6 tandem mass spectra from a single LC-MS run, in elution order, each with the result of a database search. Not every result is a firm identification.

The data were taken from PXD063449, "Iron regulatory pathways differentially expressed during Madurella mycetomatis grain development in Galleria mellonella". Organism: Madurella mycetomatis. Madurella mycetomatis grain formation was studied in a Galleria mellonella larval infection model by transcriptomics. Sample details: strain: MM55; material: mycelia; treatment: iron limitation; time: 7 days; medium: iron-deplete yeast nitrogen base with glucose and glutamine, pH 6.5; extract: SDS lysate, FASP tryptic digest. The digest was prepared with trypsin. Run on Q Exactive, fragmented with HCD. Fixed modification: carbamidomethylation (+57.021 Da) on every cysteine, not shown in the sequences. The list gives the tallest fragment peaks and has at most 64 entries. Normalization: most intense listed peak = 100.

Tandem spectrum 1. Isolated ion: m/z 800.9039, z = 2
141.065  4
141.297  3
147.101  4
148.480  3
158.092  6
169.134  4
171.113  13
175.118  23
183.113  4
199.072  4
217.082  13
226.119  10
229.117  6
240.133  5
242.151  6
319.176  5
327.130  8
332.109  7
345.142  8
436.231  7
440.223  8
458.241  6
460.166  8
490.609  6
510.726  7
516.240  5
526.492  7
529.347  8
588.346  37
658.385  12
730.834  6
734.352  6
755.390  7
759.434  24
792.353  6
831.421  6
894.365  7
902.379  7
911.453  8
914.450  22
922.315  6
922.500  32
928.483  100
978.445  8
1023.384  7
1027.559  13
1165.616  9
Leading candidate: unidentified
Observed mass: 1599.793 Da

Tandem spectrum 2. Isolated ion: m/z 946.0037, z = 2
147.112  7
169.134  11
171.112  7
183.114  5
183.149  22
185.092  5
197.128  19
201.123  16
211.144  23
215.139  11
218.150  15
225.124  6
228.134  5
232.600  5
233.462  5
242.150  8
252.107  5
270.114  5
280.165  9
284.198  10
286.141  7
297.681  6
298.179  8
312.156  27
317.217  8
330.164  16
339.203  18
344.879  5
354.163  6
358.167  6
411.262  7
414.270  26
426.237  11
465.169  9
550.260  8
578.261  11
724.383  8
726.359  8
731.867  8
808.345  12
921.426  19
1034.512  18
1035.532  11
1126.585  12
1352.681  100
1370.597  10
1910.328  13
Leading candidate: ISPLQPEVTTVYFSGPR (prob. 90%)
Modifications: none
Explained intensity: 41%
Cleavages seen: 6 of 16
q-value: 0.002
Observed mass: 1889.993 Da
Peak assignments:
- 183.11: b2-H2O
- 201.12: b2
- 280.17: b3-H2O
- 298.18: b3
- 312.16: EVT-H2O internal
- 330.16: EVT internal
- 339.20: PLQ internal
- 411.26: b4
- 426.24: SPLQ internal
- 726.36: y6
- 731.87: y13-H2O++
- 1126.59: y10
- 1352.68: y12

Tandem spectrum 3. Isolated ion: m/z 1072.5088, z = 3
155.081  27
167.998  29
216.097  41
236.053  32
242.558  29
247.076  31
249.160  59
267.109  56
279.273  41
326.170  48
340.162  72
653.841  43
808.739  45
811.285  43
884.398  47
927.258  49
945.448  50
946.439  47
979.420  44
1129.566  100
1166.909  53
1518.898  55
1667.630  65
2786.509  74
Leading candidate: no peptide assigned
Observed mass: 3214.505 Da

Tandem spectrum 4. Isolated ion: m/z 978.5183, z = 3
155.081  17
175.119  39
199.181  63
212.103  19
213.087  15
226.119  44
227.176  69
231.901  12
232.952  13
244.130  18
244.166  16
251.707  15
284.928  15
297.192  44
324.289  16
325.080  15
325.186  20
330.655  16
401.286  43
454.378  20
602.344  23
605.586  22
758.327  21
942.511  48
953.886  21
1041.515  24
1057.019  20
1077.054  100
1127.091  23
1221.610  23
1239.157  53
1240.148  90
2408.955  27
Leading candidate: LIETPGAVPGDVWLQVLSPCREDLIR (prob. 60%)
Observed mass: 2932.533 Da
Peak assignments:
- 155.08: PG internal
- 175.12: y1
- 199.18: a2
- 226.12: PGA internal
- 227.18: b2
- 325.19: PGAV internal
- 401.29: y3
- 942.51: y15++
- 1041.52: y8-NH3
- 1077.05: y18++
- 1239.16: y22++

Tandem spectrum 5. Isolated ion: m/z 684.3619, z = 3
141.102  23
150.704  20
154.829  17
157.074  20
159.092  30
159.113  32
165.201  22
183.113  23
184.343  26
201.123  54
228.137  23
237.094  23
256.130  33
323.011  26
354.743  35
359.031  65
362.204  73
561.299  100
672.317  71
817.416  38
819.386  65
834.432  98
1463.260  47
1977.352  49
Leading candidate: TPSIADSFISVVSSVAQSQK (prob. 90%)
Modifications: none
Explained intensity: 48%
Cleavages seen: 5 of 19
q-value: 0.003
Observed mass: 2050.064 Da
Peak assignments:
- 183.11: SI-H2O internal
- 201.12: SI internal
- 362.20: y3
- 561.30: y5
- 672.32: b7
- 819.39: b8
- 834.43: y8

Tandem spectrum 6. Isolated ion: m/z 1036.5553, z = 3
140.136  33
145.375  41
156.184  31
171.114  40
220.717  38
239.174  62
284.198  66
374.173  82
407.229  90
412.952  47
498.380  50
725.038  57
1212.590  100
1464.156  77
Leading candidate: VALMEIALQELALISATKPITTDYDPYK (prob. 60%)
Observed mass: 3106.644 Da
Peak assignments:
- 171.11: b2
- 284.20: b3
- 374.17: LME internal
- 407.23: y3
- 1212.59: y10